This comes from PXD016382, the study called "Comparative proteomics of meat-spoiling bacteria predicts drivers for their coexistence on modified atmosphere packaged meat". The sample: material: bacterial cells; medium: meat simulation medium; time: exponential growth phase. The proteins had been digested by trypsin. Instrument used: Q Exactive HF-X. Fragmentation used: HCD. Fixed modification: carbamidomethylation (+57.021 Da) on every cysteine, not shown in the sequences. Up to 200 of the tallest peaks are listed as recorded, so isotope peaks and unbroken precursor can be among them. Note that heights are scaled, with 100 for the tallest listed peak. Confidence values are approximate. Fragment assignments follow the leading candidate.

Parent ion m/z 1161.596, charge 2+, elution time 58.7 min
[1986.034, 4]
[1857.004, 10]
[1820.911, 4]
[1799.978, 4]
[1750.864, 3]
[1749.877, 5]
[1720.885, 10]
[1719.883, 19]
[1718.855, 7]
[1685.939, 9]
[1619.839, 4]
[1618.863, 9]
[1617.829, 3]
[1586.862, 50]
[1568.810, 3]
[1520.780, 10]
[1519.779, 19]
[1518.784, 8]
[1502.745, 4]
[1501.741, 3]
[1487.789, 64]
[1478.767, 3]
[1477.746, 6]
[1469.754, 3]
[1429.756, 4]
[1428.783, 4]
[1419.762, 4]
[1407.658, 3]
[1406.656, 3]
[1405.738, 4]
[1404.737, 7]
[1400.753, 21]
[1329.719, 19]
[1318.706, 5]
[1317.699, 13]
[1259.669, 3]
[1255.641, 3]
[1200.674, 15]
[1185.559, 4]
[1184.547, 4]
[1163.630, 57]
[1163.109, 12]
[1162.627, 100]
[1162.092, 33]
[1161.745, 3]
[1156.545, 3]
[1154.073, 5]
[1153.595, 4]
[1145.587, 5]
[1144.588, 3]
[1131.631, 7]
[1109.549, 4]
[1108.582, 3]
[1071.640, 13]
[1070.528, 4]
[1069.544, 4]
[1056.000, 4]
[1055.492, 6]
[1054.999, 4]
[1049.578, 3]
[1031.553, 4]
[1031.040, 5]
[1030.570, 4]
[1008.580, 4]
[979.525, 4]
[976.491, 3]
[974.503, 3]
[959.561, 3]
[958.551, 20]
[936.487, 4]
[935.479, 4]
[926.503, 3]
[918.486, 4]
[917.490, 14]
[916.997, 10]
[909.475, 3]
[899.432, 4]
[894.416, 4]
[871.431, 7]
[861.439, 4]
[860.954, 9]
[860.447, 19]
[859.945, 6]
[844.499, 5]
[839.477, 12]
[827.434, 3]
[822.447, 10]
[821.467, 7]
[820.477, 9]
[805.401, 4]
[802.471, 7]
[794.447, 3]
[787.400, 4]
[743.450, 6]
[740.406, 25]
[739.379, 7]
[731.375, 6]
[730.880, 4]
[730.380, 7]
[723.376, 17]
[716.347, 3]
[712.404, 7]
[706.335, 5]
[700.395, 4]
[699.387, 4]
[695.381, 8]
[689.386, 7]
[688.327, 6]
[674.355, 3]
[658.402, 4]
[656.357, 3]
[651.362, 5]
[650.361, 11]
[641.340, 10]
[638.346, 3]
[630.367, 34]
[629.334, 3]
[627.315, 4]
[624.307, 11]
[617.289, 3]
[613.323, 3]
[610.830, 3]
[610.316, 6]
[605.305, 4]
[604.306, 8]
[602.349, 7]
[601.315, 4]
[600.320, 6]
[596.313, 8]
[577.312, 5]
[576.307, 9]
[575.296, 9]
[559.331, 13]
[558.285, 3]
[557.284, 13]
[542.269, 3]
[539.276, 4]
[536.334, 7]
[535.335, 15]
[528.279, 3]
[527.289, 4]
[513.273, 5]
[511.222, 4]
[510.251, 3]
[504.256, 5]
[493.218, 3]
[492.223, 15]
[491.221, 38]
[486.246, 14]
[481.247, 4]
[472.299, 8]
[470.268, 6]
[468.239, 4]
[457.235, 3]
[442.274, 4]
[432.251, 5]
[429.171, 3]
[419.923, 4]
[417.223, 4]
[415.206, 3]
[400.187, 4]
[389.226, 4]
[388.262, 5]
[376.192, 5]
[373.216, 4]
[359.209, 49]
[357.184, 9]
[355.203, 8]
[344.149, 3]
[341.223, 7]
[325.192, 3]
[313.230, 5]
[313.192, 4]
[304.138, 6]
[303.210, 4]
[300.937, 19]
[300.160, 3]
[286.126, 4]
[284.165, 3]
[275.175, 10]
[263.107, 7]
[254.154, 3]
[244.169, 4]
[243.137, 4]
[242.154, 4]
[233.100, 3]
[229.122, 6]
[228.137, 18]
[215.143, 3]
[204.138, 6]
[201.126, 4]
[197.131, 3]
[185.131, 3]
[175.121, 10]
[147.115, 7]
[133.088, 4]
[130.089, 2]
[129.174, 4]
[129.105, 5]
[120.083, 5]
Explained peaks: {"120.083": "immonium F", "129.105": "y1-H2O", "130.089": "y1-NH3", "147.115": "y1", "204.138": "y2", "263.107": "b2", "275.175": "y3", "376.192": "b3", "388.262": "y4", "491.221": "b4", "492.223": "b4 M+1", "535.335": "y5", "536.334": "y5 M+1", "576.307": "a5", "577.312": "a5 M+1", "604.306": "b5", "605.305": "b5 M+1", "650.361": "y6", "651.362": "y6 M+1", "820.477": "y8", "859.945": "y16^2", "917.490": "y9-H2O", "918.486": "y9-H2O M+1", "1030.570": "y10-H2O", "1419.762": "y13"}
ID: FDIDIPSDEKNLDGLN[Deamidated]FLAGK
Match probability: 90%
Theoretical neutral mass: 2321.1427 Da
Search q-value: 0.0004
Protein match: Glucose-6-phosphate isomerase (pgi, A0A1D2LA04)